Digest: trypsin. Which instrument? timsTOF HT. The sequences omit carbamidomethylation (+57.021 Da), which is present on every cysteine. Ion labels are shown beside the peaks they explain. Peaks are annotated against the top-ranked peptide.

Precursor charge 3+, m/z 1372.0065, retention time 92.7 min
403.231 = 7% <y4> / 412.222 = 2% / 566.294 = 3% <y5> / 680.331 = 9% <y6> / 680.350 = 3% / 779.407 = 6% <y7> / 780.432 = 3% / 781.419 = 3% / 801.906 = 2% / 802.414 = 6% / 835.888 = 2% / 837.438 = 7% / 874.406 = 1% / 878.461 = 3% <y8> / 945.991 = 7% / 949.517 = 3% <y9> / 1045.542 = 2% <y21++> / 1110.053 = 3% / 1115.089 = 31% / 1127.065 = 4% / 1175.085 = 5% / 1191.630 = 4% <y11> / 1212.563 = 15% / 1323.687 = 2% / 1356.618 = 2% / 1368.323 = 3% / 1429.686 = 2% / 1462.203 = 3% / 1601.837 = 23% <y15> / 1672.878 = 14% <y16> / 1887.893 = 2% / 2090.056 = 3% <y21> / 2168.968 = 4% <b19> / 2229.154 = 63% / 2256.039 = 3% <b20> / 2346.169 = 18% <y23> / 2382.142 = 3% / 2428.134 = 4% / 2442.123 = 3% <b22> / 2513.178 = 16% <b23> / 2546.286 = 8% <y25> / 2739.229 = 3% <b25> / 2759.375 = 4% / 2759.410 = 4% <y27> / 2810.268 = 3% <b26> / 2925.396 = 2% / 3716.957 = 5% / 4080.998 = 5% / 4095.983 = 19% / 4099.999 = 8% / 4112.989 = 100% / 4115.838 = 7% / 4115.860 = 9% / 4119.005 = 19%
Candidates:
- [Formyl]-WTTPIMYDGYVNVTVQQGSSSVAPEAIQNAVVNYAQGK: speculative